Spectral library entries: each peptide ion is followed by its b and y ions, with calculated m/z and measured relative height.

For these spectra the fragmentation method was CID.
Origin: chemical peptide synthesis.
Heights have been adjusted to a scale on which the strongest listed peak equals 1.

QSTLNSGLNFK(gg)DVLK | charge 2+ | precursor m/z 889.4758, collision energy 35
260.20 = 0.05 [y2+] | 317.15 = 0.02 [b3+] |
359.27 = 0.20 [y3+] | 430.23 = 0.05 [b4+] |
474.29 = 0.37 [y4+] | 489.27 = 0.04 [y7++] |
544.27 = 0.10 [b5+] | 545.82 = 0.06 [y8++] |
574.33 = 0.07 [y9++] | 617.84 = 0.13 [y10++] |
631.30 = 0.06 [b6+] | 652.83 = 0.18 [b11++] |
674.86 = 0.31 [y11++] | 688.33 = 0.05 [b7+] |
710.35 = 0.05 [b12++] | 716.43 = 0.41 [y5+] |
731.41 = 0.29 [y12++] | 759.88 = 0.14 [b13++] |
781.93 = 0.49 [y13++] | 801.41 = 0.12 [b8+] |
816.42 = 0.21 [b14++] | 825.45 = 0.32 [y14++] |
863.50 = 1.00 [y6+] | 915.45 = 0.06 [b9+] |
977.54 = 0.71 [y7+] | 1062.52 = 0.04 [b10+] |
1090.63 = 0.20 [y8+] | 1147.65 = 0.63 [y9+] |
1234.68 = 0.60 [y10+] | 1304.66 = 0.09 [b11+] |
1348.72 = 0.34 [y11+] | 1419.69 = 0.03 [b12+] |
1461.81 = 0.05 [y12+] | 1518.75 = 0.08 [b13+] |
1562.85 = 0.02 [y13+] | 1631.84 = 0.11 [b14+]

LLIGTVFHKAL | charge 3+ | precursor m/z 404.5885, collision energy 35
227.18 = 0.11 [b2+] | 340.26 = 0.01 [b3+] |
436.75 = 0.07 [y8++] | 493.30 = 1.00 [y9++] |
549.84 = 0.05 [y10++]

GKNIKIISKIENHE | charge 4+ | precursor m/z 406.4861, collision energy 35
148.06 = 0.17 [y1+] | 186.12 = 0.19 [b2+] |
200.08 = 0.08 [y3++] | 264.61 = 0.01 [y4++] |
271.18 = 0.07 [b5++] | 285.12 = 0.07 [y2+] |
300.17 = 0.10 [b3+] | 321.15 = 0.32 [y5++] |
323.84 = 0.03 [y8+++] | 327.72 = 0.21 [b6++] |
328.22 = 0.12 [b9+++] | 361.53 = 0.38 [y9+++] |
365.91 = 0.22 [b10+++] | 384.26 = 0.18 [b7++] |
385.20 = 0.42 [y6++] | 399.16 = 0.15 [y3+] |
413.25 = 0.24 [b4+] | 427.78 = 0.03 [b8++] |
428.71 = 0.49 [y7++] | 441.93 = 0.17 [y11+++] |
446.94 = 0.02 [b12+++] | 479.94 = 0.84 [y12+++] |
485.25 = 0.78 [y8++] | 491.82 = 0.23 [b9++] |
492.63 = 1.00 [b13+++] | 522.64 = 0.03 [y13+++] |
528.20 = 0.30 [y4+] | 541.35 = 0.99 [b5+] |
548.37 = 0.03 [b10++] | 605.84 = 0.14 [y10++] |
612.89 = 0.01 [b11++] | 641.29 = 0.20 [y5+] |
654.43 = 0.09 [b6+] | 662.39 = 0.02 [y11++] |
669.91 = 0.04 [b12++] | 767.51 = 0.04 [b7+] |
769.38 = 0.03 [y6+] | 854.55 = 0.04 [b8+] |
856.42 = 0.10 [y7+]

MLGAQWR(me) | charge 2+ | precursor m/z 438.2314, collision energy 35
189.13 = 0.03 [y1+] | 245.13 = 0.26 [b2+] |
287.66 = 0.01 [y4++] | 302.15 = 0.04 [b3+] |
316.17 = 0.01 [y5++] | 373.19 = 0.13 [b4+] |
375.21 = 0.07 [y2+] | 501.25 = 0.02 [b5+] |
503.27 = 0.10 [y3+] | 574.31 = 0.05 [y4+] |
631.33 = 1.00 [y5+] | 687.33 = 0.02 [b6+] |
744.42 = 0.10 [y6+]

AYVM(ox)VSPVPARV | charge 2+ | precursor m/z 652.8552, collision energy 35
235.11 = 0.03 [b2+] | 274.19 = 0.03 [y2+] |
334.18 = 0.05 [b3+] | 442.28 = 1.00 [y4+] |
481.21 = 0.13 [b4+] | 486.27 = 0.04 [y9++] |
535.80 = 0.21 [y10++] | 541.35 = 0.02 [y5+] |
580.28 = 0.38 [b5+] | 594.32 = 0.26 [b11++] |
617.34 = 0.02 [y11++] | 638.40 = 0.48 [y6+] |
667.31 = 0.15 [b6+] | 725.43 = 0.71 [y7+] |
764.36 = 0.02 [b7+] | 824.50 = 0.22 [y8+] |
863.43 = 0.71 [b8+] | 971.53 = 0.14 [y9+] |
1031.52 = 0.05 [b10+] | 1070.60 = 0.03 [y10+]

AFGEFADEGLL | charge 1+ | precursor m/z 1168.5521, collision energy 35
552.25 = 0.03 [b5+] | 617.31 = 0.02 [y6+] |
623.28 = 0.04 [b6+] | 738.31 = 0.10 [b7+] |
764.38 = 0.05 [y7+] | 867.35 = 0.19 [b8+] |
893.43 = 0.02 [y8+] | 924.37 = 0.16 [b9+] |
950.45 = 0.05 [y9+] | 1037.46 = 1.00 [b10+]

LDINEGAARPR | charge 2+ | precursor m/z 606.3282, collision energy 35
229.12 = 0.03 [b2+] | 272.17 = 0.04 [y2+] |
314.19 = 0.07 [y6++] | 342.20 = 0.02 [b3+] |
378.71 = 0.01 [y7++] | 435.73 = 0.05 [y8++] |
492.27 = 1.00 [y9++] | 499.31 = 0.02 [y4+] |
549.79 = 0.04 [y10++] | 570.35 = 0.02 [y5+] |
585.29 = 0.05 [b5+] | 627.37 = 0.08 [y6+] |
756.41 = 0.02 [y7+] | 870.45 = 0.08 [y8+] |
940.48 = 0.05 [b9+] | 983.54 = 0.04 [y9+] |
1037.54 = 0.01 [b10+]

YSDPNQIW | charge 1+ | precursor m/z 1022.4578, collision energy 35
657.34 = 0.11 [y5+] | 705.28 = 0.11 [b6+] |
772.36 = 0.05 [y6+] | 818.37 = 1.00 [b7+]

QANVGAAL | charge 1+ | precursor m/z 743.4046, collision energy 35
314.15 = 0.11 [b3+] | 331.20 = 0.07 [y4+] |
413.21 = 0.48 [b4+] | 430.27 = 0.20 [y5+] |
470.24 = 0.09 [b5+] | 541.27 = 0.65 [b6+] |
544.31 = 0.41 [y6+] | 612.31 = 1.00 [b7+] |
615.35 = 0.04 [y7+]